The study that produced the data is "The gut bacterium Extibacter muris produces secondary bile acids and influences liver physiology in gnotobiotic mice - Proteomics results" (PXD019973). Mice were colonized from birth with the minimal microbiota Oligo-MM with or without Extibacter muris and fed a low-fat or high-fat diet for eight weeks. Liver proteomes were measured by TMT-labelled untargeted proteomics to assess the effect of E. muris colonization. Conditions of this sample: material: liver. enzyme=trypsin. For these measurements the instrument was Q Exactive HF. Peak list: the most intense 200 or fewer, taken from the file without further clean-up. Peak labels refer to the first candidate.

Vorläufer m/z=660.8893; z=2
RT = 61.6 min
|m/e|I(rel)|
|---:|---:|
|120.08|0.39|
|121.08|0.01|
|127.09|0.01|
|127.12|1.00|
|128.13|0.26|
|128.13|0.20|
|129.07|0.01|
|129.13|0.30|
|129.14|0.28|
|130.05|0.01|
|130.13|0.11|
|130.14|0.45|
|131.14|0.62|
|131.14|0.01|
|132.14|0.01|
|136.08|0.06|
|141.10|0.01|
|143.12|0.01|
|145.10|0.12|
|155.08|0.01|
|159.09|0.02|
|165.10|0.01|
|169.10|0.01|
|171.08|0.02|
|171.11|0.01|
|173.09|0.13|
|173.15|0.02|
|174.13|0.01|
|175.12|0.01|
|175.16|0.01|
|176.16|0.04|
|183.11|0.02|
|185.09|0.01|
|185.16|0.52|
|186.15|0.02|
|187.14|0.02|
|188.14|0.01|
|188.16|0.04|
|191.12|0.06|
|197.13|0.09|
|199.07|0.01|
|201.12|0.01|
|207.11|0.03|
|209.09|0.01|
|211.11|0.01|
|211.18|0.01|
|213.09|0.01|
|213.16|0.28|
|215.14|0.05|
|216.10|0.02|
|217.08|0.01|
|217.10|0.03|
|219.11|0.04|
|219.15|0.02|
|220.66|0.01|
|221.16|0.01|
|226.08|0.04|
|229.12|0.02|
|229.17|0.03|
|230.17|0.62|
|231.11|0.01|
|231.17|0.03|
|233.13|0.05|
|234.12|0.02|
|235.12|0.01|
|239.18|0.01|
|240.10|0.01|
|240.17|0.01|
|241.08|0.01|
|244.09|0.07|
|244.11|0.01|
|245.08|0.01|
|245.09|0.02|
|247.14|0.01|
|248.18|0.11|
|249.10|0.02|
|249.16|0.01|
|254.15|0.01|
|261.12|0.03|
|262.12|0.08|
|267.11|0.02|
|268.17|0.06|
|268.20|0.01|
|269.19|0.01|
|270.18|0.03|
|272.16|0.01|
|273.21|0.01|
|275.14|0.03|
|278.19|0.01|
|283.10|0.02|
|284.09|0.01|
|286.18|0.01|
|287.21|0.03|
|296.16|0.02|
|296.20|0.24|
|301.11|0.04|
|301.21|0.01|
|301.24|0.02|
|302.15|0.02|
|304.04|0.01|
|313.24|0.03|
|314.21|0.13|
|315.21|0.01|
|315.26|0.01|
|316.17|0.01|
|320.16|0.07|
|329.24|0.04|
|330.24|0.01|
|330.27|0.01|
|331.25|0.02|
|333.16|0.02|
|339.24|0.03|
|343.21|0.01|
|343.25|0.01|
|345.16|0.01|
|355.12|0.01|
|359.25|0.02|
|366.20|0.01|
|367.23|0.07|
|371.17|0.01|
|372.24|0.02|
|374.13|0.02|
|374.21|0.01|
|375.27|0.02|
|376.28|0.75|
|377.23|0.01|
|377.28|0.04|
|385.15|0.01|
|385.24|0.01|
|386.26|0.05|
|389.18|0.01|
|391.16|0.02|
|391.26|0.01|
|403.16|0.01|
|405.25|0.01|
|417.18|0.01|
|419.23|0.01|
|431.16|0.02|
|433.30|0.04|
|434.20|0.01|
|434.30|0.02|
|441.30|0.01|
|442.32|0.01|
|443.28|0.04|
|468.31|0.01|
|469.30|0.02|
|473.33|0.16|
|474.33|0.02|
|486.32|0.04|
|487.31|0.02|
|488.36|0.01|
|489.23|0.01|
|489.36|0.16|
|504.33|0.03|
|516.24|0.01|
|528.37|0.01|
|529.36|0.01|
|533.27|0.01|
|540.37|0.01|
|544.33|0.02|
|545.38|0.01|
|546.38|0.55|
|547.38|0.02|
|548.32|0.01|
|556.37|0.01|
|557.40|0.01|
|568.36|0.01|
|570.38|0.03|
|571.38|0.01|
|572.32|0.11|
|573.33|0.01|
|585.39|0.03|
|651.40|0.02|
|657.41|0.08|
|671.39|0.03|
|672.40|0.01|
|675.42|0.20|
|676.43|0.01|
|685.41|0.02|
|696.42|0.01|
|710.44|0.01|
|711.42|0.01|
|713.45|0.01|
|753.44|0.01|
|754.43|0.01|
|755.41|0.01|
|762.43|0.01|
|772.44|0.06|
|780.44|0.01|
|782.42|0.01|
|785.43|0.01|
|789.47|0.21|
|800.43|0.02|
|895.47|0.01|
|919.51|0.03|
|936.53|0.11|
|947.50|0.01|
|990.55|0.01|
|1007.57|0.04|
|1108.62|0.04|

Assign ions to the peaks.
  376.28 y1 +K[TMT6plex]
  489.36 y2 +L
  546.38 y3 +G
  675.42 y4 +E
  789.47 y5 +N
  936.53 y6 +F
  1007.57 y7 +A
  1108.62 y8 +T
  213.16 b2 +VI
  314.21 b3 +T
  385.24 b4 +A
  359.25 y1-NH3
  528.37 y3-H2O
  529.36 y3-NH3
  657.41 y4-H2O
  772.44 y5-NH3
  919.51 y6-NH3
  990.55 y7-NH3
  296.20 b3-H2O
  367.23 b4-H2O
  185.16 a2
  143.12 int GL-CO
  145.10 int TA-CO
  155.08 int TA-H2O
  171.11 int GL
  173.09 int TA
  187.14 int IT-CO
  191.12 int AF-CO
  197.13 int IT-H2O
  215.14 int IT
  216.10 int NE-CO
  219.11 int AF
  226.08 int NE-H2O
  234.12 int FN-CO
  244.09 int NE
  262.12 int FN
  268.17 int ITA-H2O
  283.10 int NEG-H2O
  286.18 int ITA
  301.11 int NEG
  302.15 int TAF-H2O
  320.16 int TAF
  333.16 int AFN
  391.16 int FNE
  434.20 int TAFN
  120.08 imm(F)
  230.17 tag ion
  127.12 reporter
  128.13 reporter
  128.13 reporter
  129.13 reporter
  129.14 reporter
  130.13 reporter
  130.14 reporter
  131.14 reporter
  131.14 reporter
  121.08 imm(F) iso1
  132.14 reporter iso1
  231.17 tag ion iso1
  377.28 y1 iso1
  547.38 y3 iso1
  676.43 y4 iso1

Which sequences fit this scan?
VITAFNEGLK[TMT6plex]
Estimated confidence: 99%
Not ruled out: none

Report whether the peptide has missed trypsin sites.
No site was missed.

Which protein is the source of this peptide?
Hemoglobin subunit beta-2 (Hbb-b2, P02089), residues 68 to 77 (shared; other genes: 1).

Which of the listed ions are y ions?
y1, y2, y3, y4, y5, y6, y7 and y8.

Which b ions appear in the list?
b2, b3 and b4.